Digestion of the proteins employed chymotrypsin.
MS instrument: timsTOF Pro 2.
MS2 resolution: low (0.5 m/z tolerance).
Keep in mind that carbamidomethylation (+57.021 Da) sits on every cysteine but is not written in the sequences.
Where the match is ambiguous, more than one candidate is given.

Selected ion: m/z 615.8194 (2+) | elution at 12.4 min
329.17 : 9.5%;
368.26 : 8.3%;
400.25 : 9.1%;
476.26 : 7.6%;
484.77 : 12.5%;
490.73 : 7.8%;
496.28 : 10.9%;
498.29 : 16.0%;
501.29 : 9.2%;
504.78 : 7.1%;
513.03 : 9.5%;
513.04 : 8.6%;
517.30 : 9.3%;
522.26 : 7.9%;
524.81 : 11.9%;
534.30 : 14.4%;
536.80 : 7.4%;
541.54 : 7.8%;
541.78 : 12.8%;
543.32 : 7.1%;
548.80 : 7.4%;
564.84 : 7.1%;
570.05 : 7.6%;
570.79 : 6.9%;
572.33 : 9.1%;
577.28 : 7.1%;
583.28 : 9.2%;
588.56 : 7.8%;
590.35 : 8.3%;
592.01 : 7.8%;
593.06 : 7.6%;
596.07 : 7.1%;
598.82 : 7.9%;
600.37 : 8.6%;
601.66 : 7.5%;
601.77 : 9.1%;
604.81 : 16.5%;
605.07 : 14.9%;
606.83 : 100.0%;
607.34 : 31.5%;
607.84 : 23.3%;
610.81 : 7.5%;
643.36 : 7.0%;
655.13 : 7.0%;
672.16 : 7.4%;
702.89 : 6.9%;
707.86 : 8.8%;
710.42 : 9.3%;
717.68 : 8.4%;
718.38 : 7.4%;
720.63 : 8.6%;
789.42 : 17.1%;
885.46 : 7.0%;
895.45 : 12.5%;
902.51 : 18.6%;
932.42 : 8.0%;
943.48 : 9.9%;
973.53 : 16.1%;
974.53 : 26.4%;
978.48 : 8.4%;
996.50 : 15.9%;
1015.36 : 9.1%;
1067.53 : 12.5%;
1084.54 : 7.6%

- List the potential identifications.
  QEALAKGDVTAQ (confidence 0.99)

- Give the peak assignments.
  b3 = 329.17, y4-H2O = 400.25, b5-NH3 = 496.28, y6 = 590.35, prec-H2O++ = 606.83, y7 = 718.38, y8 = 789.42, y9-NH3 = 885.46, b9-NH3 = 895.45, y9 = 902.51, y10 = 973.53, b10-NH3 = 996.50, b11-NH3 = 1067.53

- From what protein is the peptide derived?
  Superoxide dismutase [Mn], mitochondrial (SOD2, P04179), residues 70 to 81.

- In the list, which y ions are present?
  y6, y7, y8, y9 and y10.

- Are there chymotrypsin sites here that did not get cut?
  1, C-terminal to L4.

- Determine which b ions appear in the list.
  b3.